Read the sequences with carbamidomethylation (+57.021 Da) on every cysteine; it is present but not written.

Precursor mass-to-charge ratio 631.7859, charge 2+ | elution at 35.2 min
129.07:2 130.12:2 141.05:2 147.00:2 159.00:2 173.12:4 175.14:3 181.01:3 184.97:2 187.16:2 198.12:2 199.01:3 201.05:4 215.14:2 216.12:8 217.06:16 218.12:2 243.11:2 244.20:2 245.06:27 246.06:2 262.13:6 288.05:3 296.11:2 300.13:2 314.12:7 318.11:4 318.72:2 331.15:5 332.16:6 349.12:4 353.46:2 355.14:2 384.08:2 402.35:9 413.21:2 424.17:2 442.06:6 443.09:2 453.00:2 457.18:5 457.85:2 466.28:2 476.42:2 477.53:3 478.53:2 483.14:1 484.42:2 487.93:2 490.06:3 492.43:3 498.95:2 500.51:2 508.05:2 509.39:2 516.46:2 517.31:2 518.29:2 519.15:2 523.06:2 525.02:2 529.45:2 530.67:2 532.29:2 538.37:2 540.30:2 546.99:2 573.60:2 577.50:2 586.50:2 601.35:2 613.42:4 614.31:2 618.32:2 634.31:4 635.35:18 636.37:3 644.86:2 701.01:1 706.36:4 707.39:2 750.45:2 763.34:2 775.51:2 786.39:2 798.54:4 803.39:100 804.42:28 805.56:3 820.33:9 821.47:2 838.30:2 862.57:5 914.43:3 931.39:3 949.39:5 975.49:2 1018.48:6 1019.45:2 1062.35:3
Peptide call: DESQPAPFESR
Conf.: 99%
Calculated mass: 1261.5575 Da
Precursor mass error: -0.2 ppm
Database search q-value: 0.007
Observed mass: 1261.557 Da
Assigned peaks: 175.14 y1; 217.06 a2; 245.06 b2; 262.13 y2; 314.12 b3-H2O; 318.11 y5^2; 332.16 b3; 402.35 y7^2; 442.06 b4-H2O; 618.32 y5-NH3; 635.35 y5; 636.37 y5 M+1; 706.36 y6; 803.39 y7; 804.42 y7 M+1; 914.43 y8-NH3; 931.39 y8; 1018.48 y9; 1019.45 y9 M+1

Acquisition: Enzyme: trypsin. Instrument used: Orbitrap Fusion. Fragmentation used: HCD. MS2 resolution: low (0.5 m/z tolerance).